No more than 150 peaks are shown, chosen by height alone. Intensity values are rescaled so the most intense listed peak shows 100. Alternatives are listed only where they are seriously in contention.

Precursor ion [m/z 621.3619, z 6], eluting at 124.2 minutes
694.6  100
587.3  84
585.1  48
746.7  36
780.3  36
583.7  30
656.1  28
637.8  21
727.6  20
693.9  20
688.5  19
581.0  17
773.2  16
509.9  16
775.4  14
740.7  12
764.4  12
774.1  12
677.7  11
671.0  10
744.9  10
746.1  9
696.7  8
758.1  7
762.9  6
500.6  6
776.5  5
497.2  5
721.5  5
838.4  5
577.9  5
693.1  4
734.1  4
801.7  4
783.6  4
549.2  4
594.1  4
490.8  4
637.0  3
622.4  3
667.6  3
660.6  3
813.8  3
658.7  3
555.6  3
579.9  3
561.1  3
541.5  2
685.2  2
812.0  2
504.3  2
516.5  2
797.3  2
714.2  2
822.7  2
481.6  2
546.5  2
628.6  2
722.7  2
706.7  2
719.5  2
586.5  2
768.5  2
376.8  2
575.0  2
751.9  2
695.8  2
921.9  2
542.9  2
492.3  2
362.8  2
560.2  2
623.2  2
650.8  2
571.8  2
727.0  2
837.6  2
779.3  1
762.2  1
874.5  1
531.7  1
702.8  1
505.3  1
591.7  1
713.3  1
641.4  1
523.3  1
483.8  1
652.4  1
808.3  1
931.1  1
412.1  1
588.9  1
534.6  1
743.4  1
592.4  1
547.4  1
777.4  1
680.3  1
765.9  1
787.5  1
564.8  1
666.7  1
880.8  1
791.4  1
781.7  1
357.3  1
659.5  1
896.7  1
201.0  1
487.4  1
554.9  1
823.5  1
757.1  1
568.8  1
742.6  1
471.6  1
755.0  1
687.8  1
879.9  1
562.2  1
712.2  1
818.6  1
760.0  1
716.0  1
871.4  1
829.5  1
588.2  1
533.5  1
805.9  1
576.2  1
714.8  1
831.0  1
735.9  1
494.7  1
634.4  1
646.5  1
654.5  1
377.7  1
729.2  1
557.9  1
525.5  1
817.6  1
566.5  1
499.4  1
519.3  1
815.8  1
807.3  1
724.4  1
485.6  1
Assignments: 677.7: y13²⁺, 656.1: y19³⁺, 780.3: y23³⁺, 504.3: b4, 775.4: b7 +GVD, 581.0: b11²⁺, 637.8: b12²⁺ +L, 693.9: b13²⁺ +L, 773.2: b15²⁺ +TG, 776.5: b7 iso1
Proposed peptide: DLKFGVDARASLLTGVDTLARAVSVTLGPKGRNVLI [good, 90%]
Chemical formula: C165H284N48O49 | Calculated mass: 3722.1207 Da | Error: +1.9 ppm | Bonds covered: 8 of 35 | From protein: Heat shock protein 60, mitochondrial (hsp60, Q09864) | Protein's organism: Schizosaccharomyces pombe | Residues whose order the peaks leave open: D1-F4, G5-D7, A8-S11, T14-G15, V16-D17, T18-V23, S24-I36

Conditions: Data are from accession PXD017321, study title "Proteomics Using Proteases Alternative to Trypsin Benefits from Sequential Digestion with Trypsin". The biological material was derived from Schizosaccharomyces pombe OY26. The study compares proteases alternative to trypsin (elastase, AspN, GluC, chymotrypsin, proteinase K), alone or in sequential digestion with trypsin, for protein identification and sequence coverage in fission yeast whole cell lysates. The runs deposited here are replicate digests of one lysate with AspN or GluC. Digestion protease: Asp-N. The instrument was LTQ Orbitrap Elite, and the fragmentation method was CID. MS2 resolution: low (0.5 m/z tolerance).